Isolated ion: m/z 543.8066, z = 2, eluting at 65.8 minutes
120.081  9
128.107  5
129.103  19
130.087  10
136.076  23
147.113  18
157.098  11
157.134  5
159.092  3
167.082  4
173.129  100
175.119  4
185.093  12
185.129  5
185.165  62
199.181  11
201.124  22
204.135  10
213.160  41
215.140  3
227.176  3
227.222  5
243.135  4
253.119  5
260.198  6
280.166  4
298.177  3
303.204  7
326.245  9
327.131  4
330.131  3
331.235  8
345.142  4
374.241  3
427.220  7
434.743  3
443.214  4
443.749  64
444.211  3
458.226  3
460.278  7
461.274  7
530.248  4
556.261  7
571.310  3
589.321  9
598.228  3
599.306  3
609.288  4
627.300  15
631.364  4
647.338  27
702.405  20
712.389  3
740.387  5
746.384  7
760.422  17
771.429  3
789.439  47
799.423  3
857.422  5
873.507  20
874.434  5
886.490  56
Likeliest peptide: TVPSLEEALK
ID confidence: 99%
Molecular formula: C48H83N11O17
Calculated mass: 1085.5968 Da
Mass error: +1.7 ppm
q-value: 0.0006
Precursor neutral mass: 1085.599 Da
Ion assignments: 129.10 = y_1-H2O, 130.09 = y_1-NH3, 147.11 = y_1, 157.10 = int. PS-CO, 157.13 = int. AL-CO, 167.08 = int. PS-H2O, 173.13 = a_2, 185.09 = int. PS, 185.13 = int. AL, 201.12 = b_2, 215.14 = int. LE-CO, 243.14 = int. LE, 260.20 = y_2, 280.17 = b_3-H2O, 298.18 = b_3, 330.13 = int. EEA, 331.24 = y_3, 427.22 = int. PSLE, 434.74 = y_8-H2O++, 443.21 = int. LEEA, 443.75 = y_8++, 460.28 = y_4, 556.26 = int. PSLEE, 571.31 = y_5-H2O, 589.32 = y_5, 627.30 = int. PSLEEA, 702.41 = y_6, 771.43 = y_7-H2O, 789.44 = y_7, 886.49 = y_8
Likely interfering peptide: LVLLGESAVGK [z=2] - 204.14 = y_2, 213.16 = b_2, 303.20 = y_3, 326.25 = b_3, 374.24 = y_4, 461.27 = y_5, 647.34 = y_7, 760.42 = y_8, 873.51 = y_9

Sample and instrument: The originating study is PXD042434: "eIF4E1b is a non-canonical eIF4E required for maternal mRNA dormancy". Sample from Danio rerio. The peptides result from digestion with trypsin. Fragmentation type: HCD.